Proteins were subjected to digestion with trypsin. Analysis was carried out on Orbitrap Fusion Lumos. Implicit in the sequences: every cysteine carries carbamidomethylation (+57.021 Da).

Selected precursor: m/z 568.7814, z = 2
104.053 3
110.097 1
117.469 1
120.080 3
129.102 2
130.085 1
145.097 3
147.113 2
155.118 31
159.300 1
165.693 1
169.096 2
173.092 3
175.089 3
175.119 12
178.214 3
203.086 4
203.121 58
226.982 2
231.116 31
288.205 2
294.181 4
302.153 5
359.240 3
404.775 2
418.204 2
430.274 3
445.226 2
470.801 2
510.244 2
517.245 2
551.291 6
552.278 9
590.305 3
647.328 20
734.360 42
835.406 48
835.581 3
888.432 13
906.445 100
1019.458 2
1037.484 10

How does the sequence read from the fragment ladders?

A neutral mass of 1135.548 Da follows from the precursor at m/z 568.7814 with charge 2+.

y ions, from the C-terminus, starting at water plus a proton (19.018):
y1 175.119: +156.101 = R
y2 288.205: +113.086 = L/I
y3 359.240: +71.035 = A
y4 430.274: +71.034 = A
y5 590.305: +160.031 = C(+57.02)
y6 647.328: +57.023 = G
y7 734.360: +87.032 = S
y8 835.406: +101.046 = T
y9 906.445: +71.039 = A
y10 1037.484: +131.039 = M
Last y ion to whole peptide (MH+): 99.07 = V

From a start of one proton (1.007), the b ions read from the N-terminal end:
b2 231.116: +230.109 = a gap (could be E + T, or M + V, in either order)
b3 302.153: +71.037 = A

Match: VMATSGCAAIR, calculated mass 1135.548 Da. The masses do not tell L from I, so that choice is not read from the ladders.

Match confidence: confident, 99%
Peak annotations: y1 = 175.119, y2 = 288.205, y3 = 359.240, y4 = 430.274, y5 = 590.305, y6 = 647.328, y7 = 734.360, y8 = 835.406, y8^2 = 418.204, y9 = 906.445, y10 = 1037.484, b2 = 231.116, b3 = 302.153, y9-H2O = 888.432, y10-H2O^2 = 510.244, a2 = 203.121, AT-CO internal = 145.097, AT internal = 173.092, MA-CO internal = 175.089, MA internal = 203.086, Imm-M = 104.053